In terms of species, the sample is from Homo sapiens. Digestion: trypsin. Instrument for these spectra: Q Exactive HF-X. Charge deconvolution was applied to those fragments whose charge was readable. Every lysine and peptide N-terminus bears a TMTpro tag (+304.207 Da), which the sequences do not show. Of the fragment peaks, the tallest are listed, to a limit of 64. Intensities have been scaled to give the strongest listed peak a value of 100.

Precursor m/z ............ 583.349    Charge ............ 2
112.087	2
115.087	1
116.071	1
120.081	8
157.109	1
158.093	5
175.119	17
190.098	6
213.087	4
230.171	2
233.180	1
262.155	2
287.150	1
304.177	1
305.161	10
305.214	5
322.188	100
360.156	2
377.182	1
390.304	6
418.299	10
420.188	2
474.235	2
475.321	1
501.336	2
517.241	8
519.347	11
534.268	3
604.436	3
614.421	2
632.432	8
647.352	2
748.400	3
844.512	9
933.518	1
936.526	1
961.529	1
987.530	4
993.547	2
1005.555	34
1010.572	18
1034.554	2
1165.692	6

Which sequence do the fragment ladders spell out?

The neutral mass calculated from the precursor m/z 583.349 and charge 2+ is 1164.683 Da.

With water plus a proton (19.018) as the starting point, the y ladder from the C-terminus reads:
y1 175.119: +156.101 = R
y2 322.188: +147.069 = F
y4 534.268: +212.080 = a gap, perhaps D + P
y5 647.352: +113.084 = L/I
y6 748.400: +101.048 = T
Last y ion to MH+: 417.29 = L/I with the terminal +304.21

b series, reading in from the N-terminus, initial value a proton (1.007):
b1 418.299: +417.292 = L/I with the terminal +304.21
b2 519.347: +101.048 = T
b3 632.432: +113.085 = L/I
b5 844.512: +212.080 = a gap, perhaps D + P
Delta mass, final b ion to full peptide (MH+ minus water): 303.17 = a gap, perhaps F + R

That gives LTL[212.080 Da]FR; these steps do not settle the rest. L stands for leucine or isoleucine, which have the same mass.

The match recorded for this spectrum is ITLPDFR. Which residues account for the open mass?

PD weighs 212.080, for the gap of 212.080.
Calculated mass 1164.683 Da; observed 1164.683 Da.

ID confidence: 0.98
Peaks accounted for: 112.087 imm R-NH3, 120.081 imm F, 157.109 y1-H2O, 158.093 y1-NH3, 175.119 y1, 213.087 PD internal, 304.177 y2-H2O, 305.161 y2-NH3, 305.214 whole tag, 322.188 y2, 360.156 PDF internal, 390.304 a1, 418.299 b1, 420.188 y3-NH3, 501.336 b2-H2O, 517.241 y4-NH3, 519.347 b2, 534.268 y4, 604.436 a3, 614.421 b3-H2O, 632.432 b3, 647.352 y5, 748.400 y6, 844.512 b5, 1165.692 precursor